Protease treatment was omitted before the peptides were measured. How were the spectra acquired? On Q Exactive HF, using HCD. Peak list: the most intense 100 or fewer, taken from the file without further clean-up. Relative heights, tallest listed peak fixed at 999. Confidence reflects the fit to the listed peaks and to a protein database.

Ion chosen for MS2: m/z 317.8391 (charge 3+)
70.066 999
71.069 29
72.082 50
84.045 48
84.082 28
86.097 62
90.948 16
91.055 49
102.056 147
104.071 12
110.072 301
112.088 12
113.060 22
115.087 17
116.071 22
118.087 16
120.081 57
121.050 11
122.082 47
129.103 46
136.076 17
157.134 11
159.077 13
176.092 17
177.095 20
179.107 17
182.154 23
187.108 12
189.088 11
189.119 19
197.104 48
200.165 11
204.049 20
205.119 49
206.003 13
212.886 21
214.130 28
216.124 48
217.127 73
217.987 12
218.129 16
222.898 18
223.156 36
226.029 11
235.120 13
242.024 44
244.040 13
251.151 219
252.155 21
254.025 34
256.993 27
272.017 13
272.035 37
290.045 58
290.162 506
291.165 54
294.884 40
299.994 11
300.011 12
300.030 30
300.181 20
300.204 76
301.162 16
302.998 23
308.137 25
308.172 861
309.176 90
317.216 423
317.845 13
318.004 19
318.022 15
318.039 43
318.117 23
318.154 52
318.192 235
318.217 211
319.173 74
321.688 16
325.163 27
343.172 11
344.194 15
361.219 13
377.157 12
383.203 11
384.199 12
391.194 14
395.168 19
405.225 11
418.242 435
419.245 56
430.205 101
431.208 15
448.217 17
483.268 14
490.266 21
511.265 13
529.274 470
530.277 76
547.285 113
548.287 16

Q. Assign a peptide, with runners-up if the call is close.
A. HLGPEGRSV [99%]

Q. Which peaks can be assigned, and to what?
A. 70.066 Imm-P | 308.172 b3 | 290.162 b3-H2O | 529.274 y5-H2O | 418.242 y4 | 110.072 Imm-H | 251.151 b2 | 102.056 Imm-E | 547.285 y5 | 430.205 EGRS internal | 309.176 b3 iso1 | 530.277 y5-H2O iso1 | 86.097 Imm-L/I | 419.245 y4 iso1 | 291.165 b3-H2O iso1 | 72.082 Imm-V | 205.119 y2 | 84.045 Imm-E-H2O | 223.156 a2 | 71.069 Imm-P iso1 | 214.130 GR internal | 325.163 EGR-H2O internal | 252.155 b2 iso1 | 118.087 y1 | 548.287 y5 iso1 | 301.162 GRS internal | 431.208 EGRS internal iso1 | 344.194 y3-NH3 | 361.219 y3 | 187.108 y2-H2O | 112.088 Imm-R-NH3 | 405.225 b4 | 343.172 EGR internal

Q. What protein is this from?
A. Transmembrane protein 276 (TMEM276, P0DTL5), residues 106 to 114.